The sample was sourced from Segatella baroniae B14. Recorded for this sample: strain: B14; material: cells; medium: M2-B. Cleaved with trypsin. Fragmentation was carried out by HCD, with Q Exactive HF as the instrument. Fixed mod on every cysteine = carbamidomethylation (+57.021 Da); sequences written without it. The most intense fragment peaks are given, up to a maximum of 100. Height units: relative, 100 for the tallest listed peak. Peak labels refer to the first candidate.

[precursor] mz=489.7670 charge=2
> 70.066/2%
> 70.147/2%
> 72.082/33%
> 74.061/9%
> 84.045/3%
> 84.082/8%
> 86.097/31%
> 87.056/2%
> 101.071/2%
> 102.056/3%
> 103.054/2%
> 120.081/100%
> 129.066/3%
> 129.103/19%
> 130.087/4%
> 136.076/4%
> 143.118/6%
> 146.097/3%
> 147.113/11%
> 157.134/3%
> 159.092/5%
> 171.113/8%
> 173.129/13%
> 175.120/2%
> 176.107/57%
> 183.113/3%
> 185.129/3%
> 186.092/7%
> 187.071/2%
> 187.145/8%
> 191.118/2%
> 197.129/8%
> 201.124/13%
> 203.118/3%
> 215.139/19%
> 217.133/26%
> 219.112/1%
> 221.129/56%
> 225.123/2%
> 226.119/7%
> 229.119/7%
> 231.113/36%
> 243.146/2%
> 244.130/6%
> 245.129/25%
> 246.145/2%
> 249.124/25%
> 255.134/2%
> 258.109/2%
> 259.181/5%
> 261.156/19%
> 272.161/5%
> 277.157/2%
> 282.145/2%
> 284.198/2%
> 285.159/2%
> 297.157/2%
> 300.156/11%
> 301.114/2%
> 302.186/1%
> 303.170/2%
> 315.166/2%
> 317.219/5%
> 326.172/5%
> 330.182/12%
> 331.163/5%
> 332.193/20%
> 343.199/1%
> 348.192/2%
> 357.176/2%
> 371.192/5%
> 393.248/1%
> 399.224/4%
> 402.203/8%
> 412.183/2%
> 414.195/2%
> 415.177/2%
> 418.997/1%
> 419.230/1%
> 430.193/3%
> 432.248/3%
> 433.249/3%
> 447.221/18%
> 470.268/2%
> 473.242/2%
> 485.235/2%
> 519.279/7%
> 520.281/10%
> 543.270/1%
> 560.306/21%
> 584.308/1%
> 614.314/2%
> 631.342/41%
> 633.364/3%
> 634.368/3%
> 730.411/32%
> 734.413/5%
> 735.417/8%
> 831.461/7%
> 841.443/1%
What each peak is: y1 +K at 147.113 | y2 +N at 261.156 | y3 +A at 332.193 | y4 +D at 447.221 | y5 +L at 560.306 | y6 +A at 631.342 | y7 +V at 730.411 | y8 +T at 831.461 | b2 +FT at 249.124 | b3 +V at 348.192 | b4 +A at 419.230 | y1-H2O at 129.103 | y1-NH3 at 130.087 | y2-H2O at 243.146 | y2-NH3 at 244.130 | y3-NH3 at 315.166 | y4-NH3 at 430.193 | y6-NH3 at 614.314 | b2-H2O at 231.113 | b3-H2O at 330.182 | a2 at 221.129 | int VA-CO at 143.118 | int AL-CO at 157.134 | int VA at 171.113 | int TV-CO at 173.129 | int TV-H2O at 183.113 | int AL at 185.129 | int DA at 187.071 | int TV at 201.124 | int LD at 229.119 | int TVA at 272.161 | int VAL at 284.198 | int ALD at 300.156 | int DAN at 301.114 | int ALDA at 371.192 | int VALD at 399.224 | V immonium at 72.082 | T immonium at 74.061 | K-NH3 immonium at 84.082 | L/I immonium at 86.097 | N immonium at 87.056 | F immonium at 120.081
Putative IDs:
1. FTVALDANK | 99%
Calculated monoisotopic mass: 977.5182 Da
Precursor error: +1.3 ppm
Matched intensity: 67%
Backbone bonds with an ion: 8 of 8
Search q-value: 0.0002
Protein match: Uncharacterized protein (PBR_0479, D8DZY2)
Taxon: Segatella baroniae
Order taken from the database: none